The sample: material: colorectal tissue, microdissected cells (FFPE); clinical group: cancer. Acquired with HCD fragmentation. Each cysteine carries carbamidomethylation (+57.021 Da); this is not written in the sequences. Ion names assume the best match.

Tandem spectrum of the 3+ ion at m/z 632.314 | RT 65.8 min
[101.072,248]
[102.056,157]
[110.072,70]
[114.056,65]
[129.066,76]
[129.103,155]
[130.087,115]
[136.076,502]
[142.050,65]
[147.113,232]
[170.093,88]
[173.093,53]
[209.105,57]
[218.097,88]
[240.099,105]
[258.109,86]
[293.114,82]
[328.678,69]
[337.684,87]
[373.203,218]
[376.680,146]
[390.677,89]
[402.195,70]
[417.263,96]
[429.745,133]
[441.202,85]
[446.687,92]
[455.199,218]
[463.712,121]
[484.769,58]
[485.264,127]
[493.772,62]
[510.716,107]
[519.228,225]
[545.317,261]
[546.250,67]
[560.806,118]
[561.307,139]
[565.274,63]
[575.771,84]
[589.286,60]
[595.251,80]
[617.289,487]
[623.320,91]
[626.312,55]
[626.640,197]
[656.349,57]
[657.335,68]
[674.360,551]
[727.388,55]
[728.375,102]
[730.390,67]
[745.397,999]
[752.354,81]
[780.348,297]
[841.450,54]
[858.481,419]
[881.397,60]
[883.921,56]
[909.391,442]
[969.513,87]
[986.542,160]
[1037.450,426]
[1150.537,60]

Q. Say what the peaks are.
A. 101.072 imm Q | 102.056 imm E | 129.103 y1-H2O | 130.087 y1-NH3 | 136.076 imm Y | 147.113 y1 | 218.097 a2 | 240.099 int. EQ-H2O | 258.109 int. EQ | 293.114 int. YE | 328.678 y5-H2O^2 | 337.684 y5^2 | 373.203 y6^2 | 390.677 b6^2 | 402.195 b3 | 429.745 y7^2 | 446.687 b7-NH3^2 | 455.199 b7^2 | 484.769 y8-H2O^2 | 485.264 y8-NH3^2 | 493.772 y8^2 | 510.716 b8-NH3^2 | 519.228 b8^2 | 545.317 y4 | 575.771 b9^2 | 589.286 a5 | 617.289 b5 | 626.312 p-H2O^3 | 626.640 p-NH3^3 | 656.349 y5-H2O | 657.335 y5-NH3 | 674.360 y5 | 727.388 y6-H2O | 728.375 y6-NH3 | 745.397 y6 | 752.354 a6 | 780.348 b6 | 841.450 y7-NH3 | 858.481 y7 | 881.397 a7 | 909.391 b7 | 969.513 y8-NH3 | 986.542 y8 | 1037.450 b8 | 1150.537 b9

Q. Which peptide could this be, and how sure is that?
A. NMRSQYEQLAEQNRK
Certainty: 99%

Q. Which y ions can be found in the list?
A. y1, y4, y5, y6, y7 and y8.

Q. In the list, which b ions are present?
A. b3, b5, b6, b7, b8 and b9.